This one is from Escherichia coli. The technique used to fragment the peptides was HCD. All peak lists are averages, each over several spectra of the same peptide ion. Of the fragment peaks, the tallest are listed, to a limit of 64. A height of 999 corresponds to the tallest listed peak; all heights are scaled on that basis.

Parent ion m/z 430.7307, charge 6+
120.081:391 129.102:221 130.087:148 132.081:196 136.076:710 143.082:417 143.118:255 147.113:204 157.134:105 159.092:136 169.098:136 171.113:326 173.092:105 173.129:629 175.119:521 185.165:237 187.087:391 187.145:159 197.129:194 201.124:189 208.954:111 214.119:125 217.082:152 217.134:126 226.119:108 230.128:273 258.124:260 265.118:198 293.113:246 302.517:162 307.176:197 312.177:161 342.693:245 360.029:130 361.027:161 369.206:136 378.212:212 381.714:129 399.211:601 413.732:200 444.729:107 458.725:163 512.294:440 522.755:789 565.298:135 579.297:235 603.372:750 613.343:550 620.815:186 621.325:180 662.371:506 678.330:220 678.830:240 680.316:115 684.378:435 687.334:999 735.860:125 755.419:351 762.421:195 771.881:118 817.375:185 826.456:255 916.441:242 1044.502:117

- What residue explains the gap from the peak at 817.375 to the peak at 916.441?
  The separation is 99.066, consistent with valine (V) at residue mass 99.068.

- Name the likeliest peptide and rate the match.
  YELHHHVQITDPAIVAAATLSHR [99%]

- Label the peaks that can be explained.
  - 687.334: b11^2
- 522.755: b8^2
- 136.076: Y immonium
- 173.129: internal LS-CO
- 399.211: y3
- 613.343: y5
- 175.119: y1
- 512.294: y4
- 684.378: y6
- 143.082: internal AA
- 755.419: y7
- 171.113: internal VA
- 143.118: internal VA-CO
- 826.456: y8
- 293.113: b2
- 342.693: y6^2
- 916.441: b7
- 678.830: b11-H2O^2 iso1
- 579.297: b9^2
- 678.330: b11-H2O^2
- 378.212: y7^2
- 413.732: y8^2
- 265.118: a2
- 307.176: y5^2
- 201.124: internal LS
- 620.815: b10-H2O^2
- 817.375: b6
- 621.325: b10-H2O^2 iso1
- 458.725: b7^2
- 312.177: y2
- 217.082: internal TD
- 369.206: y7-H2O^2
- 169.098: internal PA
- 214.119: internal AAA
- 735.860: b12^2
- 1044.502: b8
- 680.316: b5
- 173.092: internal AT